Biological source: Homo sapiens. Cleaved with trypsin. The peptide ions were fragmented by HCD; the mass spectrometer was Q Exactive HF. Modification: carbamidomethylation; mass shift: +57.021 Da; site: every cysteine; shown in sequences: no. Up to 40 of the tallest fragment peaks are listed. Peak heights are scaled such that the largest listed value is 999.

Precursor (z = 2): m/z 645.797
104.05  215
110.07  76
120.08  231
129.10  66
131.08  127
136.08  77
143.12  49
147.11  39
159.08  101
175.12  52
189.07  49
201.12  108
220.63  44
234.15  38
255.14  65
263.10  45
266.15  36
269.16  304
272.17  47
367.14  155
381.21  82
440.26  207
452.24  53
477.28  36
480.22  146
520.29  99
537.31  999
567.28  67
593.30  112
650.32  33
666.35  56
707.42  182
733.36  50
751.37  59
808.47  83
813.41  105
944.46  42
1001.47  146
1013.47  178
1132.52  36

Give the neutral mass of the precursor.
1289.579 Da, from (m/z − 1.00728) × 2.

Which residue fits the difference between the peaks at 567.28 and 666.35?
Gap: 99.07 | Match: valine (V) | Residue mass: 99.07

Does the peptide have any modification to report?
No modification to report.

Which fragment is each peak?
147.11 → y1
234.15 → y2
381.21 → y3
567.28 → y5
666.35 → y6
813.41 → y7
944.46 → y8
1001.47 → y9
1132.52 → y10
159.08 → b2
129.10 → y1-H2O
131.08 → a2
104.05 → imm(M)
120.08 → imm(F)

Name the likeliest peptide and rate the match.
SAMGMFVDAFSK [secure, 99%]
Probable second peptide in the scan: DNHLLGTFDLTGIPPAPR (3+, m/z 645.34): y1 175.12, y2 272.17, b3 367.14, y4 440.26, b4 480.22, y5 537.31, b5 593.30, b6 650.32, y7 707.42, b7 751.37, y8 808.47, b9 1013.47